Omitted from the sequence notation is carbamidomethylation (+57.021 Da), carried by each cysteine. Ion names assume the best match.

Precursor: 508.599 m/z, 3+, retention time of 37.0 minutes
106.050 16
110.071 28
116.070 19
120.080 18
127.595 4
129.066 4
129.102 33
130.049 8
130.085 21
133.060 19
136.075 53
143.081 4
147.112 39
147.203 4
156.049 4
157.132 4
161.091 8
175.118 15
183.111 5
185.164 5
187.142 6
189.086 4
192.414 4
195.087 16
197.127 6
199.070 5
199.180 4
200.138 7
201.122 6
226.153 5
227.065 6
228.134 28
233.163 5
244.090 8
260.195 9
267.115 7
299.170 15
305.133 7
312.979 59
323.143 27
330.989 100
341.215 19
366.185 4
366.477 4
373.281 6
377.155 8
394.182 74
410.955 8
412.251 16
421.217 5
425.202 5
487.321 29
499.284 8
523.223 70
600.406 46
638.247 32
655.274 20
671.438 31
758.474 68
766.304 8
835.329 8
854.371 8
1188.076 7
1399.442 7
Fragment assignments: y1 +K (147.112), y2 +I (260.195), y3 +L (373.281), y3^2 (187.142), y4 +N (487.321), y5 +L (600.406), y6 +A (671.438), y7 +S (758.474), b2 +HG (195.087), b3 +Q (323.143), b4 +A (394.182), b5 +E (523.223), b6 +D (638.247), b7 +Q (766.304), y1-18 (129.102), y1-17 (130.085), b3-18 (305.133), b4-17 (377.155), b8-18 (835.329), a4 (366.185), LN-28 internal (200.138), LN internal (228.134), DQ internal (244.090), ALN internal (299.170), LNL internal (341.215), ALNL internal (412.251), imm H (110.071)
Peptide: HGQAEDQSALNLIK
Assignment confidence: 99%
Not ruled out: none in contention
Modified residues: none | Molecular formula: C64H106N20O23 | Calculated mass: 1522.7740 Da | Share of listed intensity explained: 58% | Cleavages seen: 12 of 13 | Measured neutral mass: 1522.775 Da

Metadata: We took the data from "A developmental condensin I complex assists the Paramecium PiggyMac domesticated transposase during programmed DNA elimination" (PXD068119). The analysed material came from Paramecium tetraurelia. Peptides were produced with trypsin as the protease. The mass spectrometer used for acquisition was timsTOF Pro 2.